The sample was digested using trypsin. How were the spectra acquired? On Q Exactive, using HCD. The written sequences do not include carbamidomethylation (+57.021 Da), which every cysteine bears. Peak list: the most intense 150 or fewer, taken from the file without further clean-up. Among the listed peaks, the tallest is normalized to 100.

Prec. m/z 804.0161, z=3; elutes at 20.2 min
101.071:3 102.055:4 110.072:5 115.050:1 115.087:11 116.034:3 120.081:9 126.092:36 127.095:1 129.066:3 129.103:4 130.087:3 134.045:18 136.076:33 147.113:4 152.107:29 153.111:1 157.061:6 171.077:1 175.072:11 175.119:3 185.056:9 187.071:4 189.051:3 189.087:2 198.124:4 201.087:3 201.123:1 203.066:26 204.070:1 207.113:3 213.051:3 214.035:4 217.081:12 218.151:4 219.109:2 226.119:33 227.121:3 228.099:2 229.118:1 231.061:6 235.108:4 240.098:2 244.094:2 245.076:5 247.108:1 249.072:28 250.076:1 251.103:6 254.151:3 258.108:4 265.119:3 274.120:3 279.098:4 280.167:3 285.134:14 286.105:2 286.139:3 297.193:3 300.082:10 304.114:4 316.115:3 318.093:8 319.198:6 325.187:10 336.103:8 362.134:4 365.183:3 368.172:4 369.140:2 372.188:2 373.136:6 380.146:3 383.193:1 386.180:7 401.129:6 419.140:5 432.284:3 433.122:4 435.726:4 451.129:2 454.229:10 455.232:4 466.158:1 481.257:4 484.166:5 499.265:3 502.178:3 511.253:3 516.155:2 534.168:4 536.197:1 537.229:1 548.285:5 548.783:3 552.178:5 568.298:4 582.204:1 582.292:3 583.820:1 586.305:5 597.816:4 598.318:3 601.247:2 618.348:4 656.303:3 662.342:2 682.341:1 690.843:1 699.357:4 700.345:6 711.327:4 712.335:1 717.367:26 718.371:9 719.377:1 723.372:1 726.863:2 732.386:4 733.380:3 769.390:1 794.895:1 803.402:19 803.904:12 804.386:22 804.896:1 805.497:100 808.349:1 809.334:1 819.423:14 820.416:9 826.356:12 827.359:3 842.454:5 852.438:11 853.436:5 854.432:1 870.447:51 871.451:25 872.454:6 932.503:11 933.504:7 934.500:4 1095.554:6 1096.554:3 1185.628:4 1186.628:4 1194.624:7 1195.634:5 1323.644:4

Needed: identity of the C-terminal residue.
D (aspartate).

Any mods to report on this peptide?
Yes. To be listed: acetylation on K8.

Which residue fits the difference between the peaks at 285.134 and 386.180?
The residue mass of threonine (T) is 101.048, which matches the gap of 101.046.

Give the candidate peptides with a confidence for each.
FHTLSGGK(ac)PQVEGAEDYTDSDD
Match confidence: 0.90
Close rivals: nothing close

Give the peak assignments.
b8 870.447, imm. K(ac)-NH3 126.092, internal PQ 226.119, imm. Y 136.076, y2 249.072, internal DS 203.066, b14-H2O^2 717.367, b8+i 871.451, y1 134.045, b2 285.134, internal TD 217.081, b8-H2O 852.438, internal DS-CO 175.072, internal GK(ac)P 325.187, internal PQVE 454.229, imm. F 120.081, internal DS-H2O 185.056, y3-H2O 318.093, y3 336.103, b11 1194.624, b3 386.180, internal GAED 373.136, b8+2i 872.454, internal DY-CO 251.103, b10 1095.554, y2-H2O 231.061, b7 700.345, b8-H2O+i 853.436, imm. H 110.072, internal TDSD 419.140, internal ED 245.076, b5 586.305, a8 842.454, b10^2 548.285, y5 552.178, b11+i 1195.634, internal PQVE+i 455.232, internal EGA 258.108, internal DY 279.098, y5-H2O 534.168, internal DYT-H2O 362.134, b8^2 435.726, internal EG 187.071, y4-H2O 433.122, internal PQ-CO 198.124, b4-H2O 481.257, b11^2 597.816, b3-H2O 368.172, imm. E 102.055, internal TDS 304.114, internal VEG 286.139, internal GA 129.066, internal DYT 380.146, internal PQVEG 511.253, b10+i 1096.554, b4 499.265, internal AED 316.115, b11^2+i 598.318, imm. Q 101.071, internal AE 201.087, internal PQ+i 227.121, b10^2+i 548.783, internal YT 265.119, y1-H2O 116.034, y4 451.129, internal TD-CO 189.087, internal SGGK(ac) 372.188, b12^2 662.342, internal TDS-H2O 286.105, internal EGA-H2O 240.098, y2+i 250.076, internal DS+i 204.070, internal YT-H2O 247.108, imm. K(ac)-NH3+i 127.095, b8-H2O+2i 854.432, internal GG 115.050, b13^2 690.843, internal VE 229.118, internal LS 201.123

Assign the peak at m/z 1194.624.
Identity of m/z 1194.624: b11 - the first 11 residues (FHTLSGGKPQV), charge 1+.

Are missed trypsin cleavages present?
No, none.